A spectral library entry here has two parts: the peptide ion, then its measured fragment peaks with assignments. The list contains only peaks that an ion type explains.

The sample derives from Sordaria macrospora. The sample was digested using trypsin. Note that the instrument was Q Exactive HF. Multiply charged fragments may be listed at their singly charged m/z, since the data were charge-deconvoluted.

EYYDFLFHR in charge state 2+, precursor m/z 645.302
102.056 9 a1
110.072 13 imm H
120.081 44 imm F
136.076 100 imm Y
158.093 4 y1-NH3
175.120 43 y1
251.104 6 int. YD-CO
265.119 72 a2
275.103 9 b2-H2O
279.098 19 int. YD
293.114 20 b2
295.152 4 y2-NH3
312.179 22 y2
426.167 6 int. YDF
438.167 8 b3-H2O
442.162 3 int. YYD
442.221 3 y3-NH3
459.247 39 y3
553.193 14 b4-H2O
572.334 27 y4
702.370 4 y5-NH3
719.400 52 y5
817.402 4 y6-NH3
834.429 48 y6
997.490 47 y7
1160.552 2 y8
Estimated probability: 99%